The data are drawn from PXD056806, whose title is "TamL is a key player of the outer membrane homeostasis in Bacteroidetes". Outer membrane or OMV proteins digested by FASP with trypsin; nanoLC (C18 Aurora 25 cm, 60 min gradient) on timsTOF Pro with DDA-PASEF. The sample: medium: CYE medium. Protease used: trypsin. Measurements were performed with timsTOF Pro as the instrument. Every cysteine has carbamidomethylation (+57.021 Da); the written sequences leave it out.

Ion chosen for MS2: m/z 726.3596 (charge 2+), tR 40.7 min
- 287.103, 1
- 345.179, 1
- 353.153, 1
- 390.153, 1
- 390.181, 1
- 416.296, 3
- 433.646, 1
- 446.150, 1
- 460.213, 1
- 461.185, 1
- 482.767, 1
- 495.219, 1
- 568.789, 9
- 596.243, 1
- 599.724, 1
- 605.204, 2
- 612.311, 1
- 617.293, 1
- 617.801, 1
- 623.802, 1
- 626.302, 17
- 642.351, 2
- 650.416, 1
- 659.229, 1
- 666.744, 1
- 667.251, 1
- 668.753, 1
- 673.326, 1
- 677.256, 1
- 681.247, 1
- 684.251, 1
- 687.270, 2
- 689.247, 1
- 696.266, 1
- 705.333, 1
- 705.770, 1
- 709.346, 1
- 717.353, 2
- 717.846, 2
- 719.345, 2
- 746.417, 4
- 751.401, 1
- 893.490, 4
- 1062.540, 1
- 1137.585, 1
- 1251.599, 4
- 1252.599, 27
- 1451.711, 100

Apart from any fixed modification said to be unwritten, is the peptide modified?
Yes - deamidation on N3.

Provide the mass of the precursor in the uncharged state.
The calculation (m/z − 1.00728) × 2 returns 1450.705 Da.

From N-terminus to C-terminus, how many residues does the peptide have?
A total of 13 residues.

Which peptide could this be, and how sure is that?
SIN[Deamidated]GDAFSNEIKR
Posterior probability: 99%
Close rivals: -

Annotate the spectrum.
416.296: y3, 482.767: y8^2+, 568.789: y10^2+, 617.293: y11-H2O^2+, 626.302: y11^2+, 642.351: y5-NH3, 717.353: p-H2O^2+, 717.846: p-NH3^2+, 746.417: y6, 893.490: y7, 1062.540: y9-NH3, 1251.599: y11, 1451.711: p

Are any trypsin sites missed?
Count: 1. Location: after K12.